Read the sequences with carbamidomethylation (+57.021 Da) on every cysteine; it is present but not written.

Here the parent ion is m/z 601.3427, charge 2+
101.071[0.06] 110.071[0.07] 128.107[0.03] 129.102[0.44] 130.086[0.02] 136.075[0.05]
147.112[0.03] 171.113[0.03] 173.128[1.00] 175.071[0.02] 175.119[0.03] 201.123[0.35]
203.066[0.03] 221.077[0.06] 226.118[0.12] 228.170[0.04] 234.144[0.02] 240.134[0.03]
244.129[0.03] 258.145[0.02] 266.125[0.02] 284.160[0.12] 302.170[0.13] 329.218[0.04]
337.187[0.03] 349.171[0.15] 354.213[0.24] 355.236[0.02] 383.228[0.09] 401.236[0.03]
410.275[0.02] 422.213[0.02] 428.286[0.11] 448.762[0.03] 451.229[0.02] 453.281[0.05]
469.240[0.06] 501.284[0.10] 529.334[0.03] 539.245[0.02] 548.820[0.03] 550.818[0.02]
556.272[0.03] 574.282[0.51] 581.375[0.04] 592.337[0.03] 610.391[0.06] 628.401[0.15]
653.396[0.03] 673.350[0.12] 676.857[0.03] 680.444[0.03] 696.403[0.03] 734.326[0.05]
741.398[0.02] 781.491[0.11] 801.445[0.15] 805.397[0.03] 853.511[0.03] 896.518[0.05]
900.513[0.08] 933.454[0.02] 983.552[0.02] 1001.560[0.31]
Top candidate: TVTVKVPQKN(+0.98)S [99%]
PTMs: deamidation on N10; Chemical formula: C52H92N14O18; Bond coverage: 9 of 10; Source protein: Aldehyde dehydrogenase, mitochondrial (ALDH2, P05091); Measured neutral mass: 1200.671 Da; Order taken from the database: P7-Q8
Identified fragments:
101.071[0.06][imm(Q)] 110.071[0.07][unassigned] 128.107[0.03][unassigned] 129.102[0.44][unassigned] 130.086[0.02][unassigned] 136.075[0.05][unassigned]
147.112[0.03][unassigned] 171.113[0.03][unassigned] 173.128[1.00][a2] 175.071[0.02][unassigned] 175.119[0.03][unassigned] 201.123[0.35][b2]
203.066[0.03][y2-H2O] 221.077[0.06][y2] 226.118[0.12][internal PQ] 228.170[0.04][internal VK] 234.144[0.02][unassigned] 240.134[0.03][unassigned]
244.129[0.03][internal KN(+0.98)] 258.145[0.02][unassigned] 266.125[0.02][unassigned] 284.160[0.12][b3-H2O] 302.170[0.13][b3] 329.218[0.04][internal TVK]
337.187[0.03][unassigned] 349.171[0.15][y3] 354.213[0.24][internal PQK] 355.236[0.02][unassigned] 383.228[0.09][b4-H2O] 401.236[0.03][b4]
410.275[0.02][unassigned] 422.213[0.02][unassigned] 428.286[0.11][internal VTVK] 448.762[0.03][unassigned] 451.229[0.02][unassigned] 453.281[0.05][internal KVPQ]
469.240[0.06][internal PQKN(+0.98)] 501.284[0.10][y9++] 529.334[0.03][b5] 539.245[0.02][unassigned] 548.820[0.03][b10++] 550.818[0.02][y10++]
556.272[0.03][y5-H2O] 574.282[0.51][y5] 581.375[0.04][unassigned] 592.337[0.03][prec-H2O++] 610.391[0.06][b6-H2O] 628.401[0.15][b6]
653.396[0.03][unassigned] 673.350[0.12][y6] 676.857[0.03][unassigned] 680.444[0.03][unassigned] 696.403[0.03][unassigned] 734.326[0.05][unassigned]
741.398[0.02][unassigned] 781.491[0.11][unassigned] 801.445[0.15][y7] 805.397[0.03][unassigned] 853.511[0.03][b8] 896.518[0.05][unassigned]
900.513[0.08][y8] 933.454[0.02][unassigned] 983.552[0.02][y9-H2O] 1001.560[0.31][y9]

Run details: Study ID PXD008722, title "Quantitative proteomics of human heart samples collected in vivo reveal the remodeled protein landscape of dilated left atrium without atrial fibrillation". Organism of origin: Homo sapiens. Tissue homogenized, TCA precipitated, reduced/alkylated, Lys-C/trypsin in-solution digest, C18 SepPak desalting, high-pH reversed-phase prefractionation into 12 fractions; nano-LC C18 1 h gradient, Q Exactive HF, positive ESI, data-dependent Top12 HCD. Sample details: material: right atrium biopsy; clinical group: mitral valve regurgitation; fraction: 3. Digestion protease: trypsin. Fragmentation method: HCD.